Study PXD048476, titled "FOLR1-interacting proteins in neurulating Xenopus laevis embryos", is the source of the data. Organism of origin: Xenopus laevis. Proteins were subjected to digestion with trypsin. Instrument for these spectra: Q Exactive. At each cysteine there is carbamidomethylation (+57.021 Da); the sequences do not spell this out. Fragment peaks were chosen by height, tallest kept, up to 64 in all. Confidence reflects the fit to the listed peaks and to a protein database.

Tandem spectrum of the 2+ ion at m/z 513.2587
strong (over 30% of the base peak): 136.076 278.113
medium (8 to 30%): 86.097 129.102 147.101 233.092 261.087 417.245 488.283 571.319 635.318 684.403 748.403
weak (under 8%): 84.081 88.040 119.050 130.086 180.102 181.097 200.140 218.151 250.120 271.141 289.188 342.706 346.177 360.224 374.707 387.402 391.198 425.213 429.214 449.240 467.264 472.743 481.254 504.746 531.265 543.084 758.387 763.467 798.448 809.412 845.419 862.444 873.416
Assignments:
  218.151 y2 +AK
  289.188 y3 +A
  360.224 y4 +A
  417.245 y5 +G
  488.283 y6 +A
  635.318 y7 +M(+15.99)
  748.403 y8 +L
  374.707 y8(2+)
  862.444 y9 +N
  278.113 b2 +YN
  391.198 b3 +L
  129.102 y1-H2O
  130.086 y1-NH3
  200.140 y2-H2O
  571.319 y7-CH4SO
  684.403 y8-CH4SO
  342.706 y8-CH4SO(2+)
  798.448 y9-CH4SO
  845.419 y9-NH3
  261.087 b2-NH3
  250.120 a2
  504.746 precursor-NH3(2+)
  271.141 internal AGAA
  84.081 immonium K-NH3
  86.097 immonium L/I
  136.076 immonium Y
Call: YNLM(+15.99)AGAAAK, near certain
PTMs: oxidation on M4; Mass error: +1.6 ppm; Matched intensity: 80%; Bond coverage: 8 of 9; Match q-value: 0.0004; Precursor neutral mass: 1024.503 Da; Order not shown by the fragments: A9-K10